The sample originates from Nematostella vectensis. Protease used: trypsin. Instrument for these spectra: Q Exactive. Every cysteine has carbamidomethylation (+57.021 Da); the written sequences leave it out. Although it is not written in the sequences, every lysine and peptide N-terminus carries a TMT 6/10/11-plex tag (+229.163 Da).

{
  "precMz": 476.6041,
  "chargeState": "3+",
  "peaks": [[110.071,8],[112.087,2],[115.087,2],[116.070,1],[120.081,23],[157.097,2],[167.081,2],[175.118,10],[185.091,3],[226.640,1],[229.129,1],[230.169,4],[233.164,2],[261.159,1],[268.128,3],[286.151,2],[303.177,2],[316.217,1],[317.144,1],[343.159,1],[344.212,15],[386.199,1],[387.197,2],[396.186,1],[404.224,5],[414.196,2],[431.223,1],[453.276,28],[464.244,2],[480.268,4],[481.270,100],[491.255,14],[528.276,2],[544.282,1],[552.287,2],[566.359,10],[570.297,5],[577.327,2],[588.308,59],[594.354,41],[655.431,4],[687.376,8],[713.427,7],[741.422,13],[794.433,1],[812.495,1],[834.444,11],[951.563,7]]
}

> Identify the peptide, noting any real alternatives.
NHIFVPSTGAR, probability 0.99

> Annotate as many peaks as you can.
175.118 (y1) | 303.177 (y3) | 404.224 (y4) | 491.255 (y5) | 588.308 (y6) | 687.376 (y7) | 834.444 (y8) | 344.212 (b1) | 481.270 (b2) | 594.354 (b3) | 741.422 (b4) | 229.129 (y2-NH3) | 286.151 (y3-NH3) | 387.197 (y4-NH3) | 570.297 (y6-H2O) | 464.244 (b2-NH3) | 577.327 (b3-NH3) | 316.217 (a1) | 453.276 (a2) | 566.359 (a3) | 713.427 (a4) | 157.097 (internal-PS-CO) | 167.081 (internal-PS-H2O) | 185.091 (internal-PS) | 233.164 (internal-IF-CO) | 261.159 (internal-IF) | 317.144 (internal-STGA) | 343.159 (internal-PSTG) | 414.196 (internal-PSTGA) | 110.071 (immonium H) | 112.087 (immonium R-NH3) | 120.081 (immonium F) | 230.169 (whole tag)

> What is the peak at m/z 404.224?
The peak at m/z 404.224 is y4: the last 4 residues (TGAR), charge 1+.

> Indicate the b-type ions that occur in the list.
b1, b2, b3 and b4.

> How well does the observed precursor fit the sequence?
Referenced to the computed m/z of 476.6034, the error is +1.5 ppm.

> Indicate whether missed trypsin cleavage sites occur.
No site was missed.